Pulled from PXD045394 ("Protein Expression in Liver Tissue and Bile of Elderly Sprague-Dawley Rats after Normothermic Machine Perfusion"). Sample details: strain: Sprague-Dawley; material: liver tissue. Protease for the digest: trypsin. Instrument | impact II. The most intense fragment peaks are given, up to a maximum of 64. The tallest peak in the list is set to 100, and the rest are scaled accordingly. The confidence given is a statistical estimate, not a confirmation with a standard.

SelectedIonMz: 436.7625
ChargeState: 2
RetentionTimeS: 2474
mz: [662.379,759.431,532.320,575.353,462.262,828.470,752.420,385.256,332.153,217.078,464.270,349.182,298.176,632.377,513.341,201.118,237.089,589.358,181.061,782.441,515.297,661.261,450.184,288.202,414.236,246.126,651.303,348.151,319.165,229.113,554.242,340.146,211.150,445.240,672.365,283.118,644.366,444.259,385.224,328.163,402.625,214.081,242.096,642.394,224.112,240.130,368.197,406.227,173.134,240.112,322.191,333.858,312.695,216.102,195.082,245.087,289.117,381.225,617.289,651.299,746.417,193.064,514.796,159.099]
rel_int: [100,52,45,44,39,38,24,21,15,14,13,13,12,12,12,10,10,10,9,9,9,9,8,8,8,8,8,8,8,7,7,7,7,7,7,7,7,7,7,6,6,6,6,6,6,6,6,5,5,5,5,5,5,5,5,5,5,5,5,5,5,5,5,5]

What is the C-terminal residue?
Arginine, symbol R.

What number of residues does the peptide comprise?
8 residues in total.

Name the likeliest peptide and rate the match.
1) LPSIISSR (high, 99%)

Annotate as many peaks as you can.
{"b3": 298.176, "y3-NH3": 332.153, "y3": 349.182, "y4-H2O": 444.259, "y4-NH3": 445.240, "y4": 462.262, "y5": 575.353, "y6-H2O": 644.366, "y6": 662.379, "y7": 759.431}

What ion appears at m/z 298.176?
At m/z 298.176: b3, corresponding to the first 3 residues (LPS), charge 1+.

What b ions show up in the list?
b3.

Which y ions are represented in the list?
y3, y4, y5, y6 and y7.

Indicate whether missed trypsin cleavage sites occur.
None were missed.